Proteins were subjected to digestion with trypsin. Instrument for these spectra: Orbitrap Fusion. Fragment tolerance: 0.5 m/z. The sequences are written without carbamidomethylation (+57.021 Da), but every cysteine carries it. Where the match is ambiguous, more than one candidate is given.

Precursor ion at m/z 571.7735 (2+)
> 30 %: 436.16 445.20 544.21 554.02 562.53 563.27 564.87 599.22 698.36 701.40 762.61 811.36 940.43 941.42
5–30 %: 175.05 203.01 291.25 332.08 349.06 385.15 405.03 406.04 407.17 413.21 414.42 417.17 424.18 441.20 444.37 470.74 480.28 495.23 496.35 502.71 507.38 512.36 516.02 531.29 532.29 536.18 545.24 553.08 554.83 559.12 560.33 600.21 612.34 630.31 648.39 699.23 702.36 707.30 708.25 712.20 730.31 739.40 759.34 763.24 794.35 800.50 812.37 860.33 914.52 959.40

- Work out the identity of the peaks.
  349.06 (y3 +SDK), 436.16 (y4 +S), 599.22 (y5 +Y), 698.36 (y6 +V), 811.36 (y7 +I), 940.43 (y8 +E), 470.74 (y8^2+), 536.18 (y9^2+ +M), 203.01 (b2 +AM), 332.08 (b3 +E), 445.20 (b4 +I), 544.21 (b5 +V), 707.30 (b6 +Y), 794.35 (b7 +S), 175.05 (a2), 417.17 (a4), 562.53 (prec-H2O^2+), 545.24 (b5 13C), 600.21 (y5 13C), 699.23 (y6 13C), 708.25 (b6 13C), 812.37 (y7 13C), 941.42 (y8 13C)

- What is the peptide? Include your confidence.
  1) AMEIVYSSDK (99%)

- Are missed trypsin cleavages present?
  Count: 0.

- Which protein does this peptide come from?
  Carbamoyl phosphate synthase arginine-specific large chain, chloroplastic (KP509_04G106800, A0A8T2V0C5), residues 863 to 872.

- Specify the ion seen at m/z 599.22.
  That's y5 at m/z 599.22, in other words the last 5 residues (YSSDK), charge 1+.